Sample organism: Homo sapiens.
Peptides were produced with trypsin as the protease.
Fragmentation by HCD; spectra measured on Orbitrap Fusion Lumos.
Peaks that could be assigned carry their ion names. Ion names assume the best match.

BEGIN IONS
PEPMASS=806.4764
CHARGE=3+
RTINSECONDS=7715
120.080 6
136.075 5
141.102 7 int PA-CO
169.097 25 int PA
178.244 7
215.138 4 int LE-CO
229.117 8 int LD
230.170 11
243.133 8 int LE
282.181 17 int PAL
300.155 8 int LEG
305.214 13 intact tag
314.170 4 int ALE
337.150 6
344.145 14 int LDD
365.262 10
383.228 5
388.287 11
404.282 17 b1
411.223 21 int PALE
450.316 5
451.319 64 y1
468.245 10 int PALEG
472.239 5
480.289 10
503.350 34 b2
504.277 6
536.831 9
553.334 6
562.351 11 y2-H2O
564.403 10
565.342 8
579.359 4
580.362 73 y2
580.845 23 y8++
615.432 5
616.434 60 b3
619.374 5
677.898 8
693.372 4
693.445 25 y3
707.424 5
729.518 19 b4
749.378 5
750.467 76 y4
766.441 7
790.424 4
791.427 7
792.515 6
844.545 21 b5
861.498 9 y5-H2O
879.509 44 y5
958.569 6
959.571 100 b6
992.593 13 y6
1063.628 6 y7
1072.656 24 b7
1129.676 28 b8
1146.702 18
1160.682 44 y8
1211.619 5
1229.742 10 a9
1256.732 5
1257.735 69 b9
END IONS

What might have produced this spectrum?
[TMTpro]-VVILDDLGQPALEGIEK[TMTpro] [very strong, 99%]

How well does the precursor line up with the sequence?
We calculate m/z 806.4764, so the error is 0.0 ppm.

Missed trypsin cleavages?
Missed sites: 0.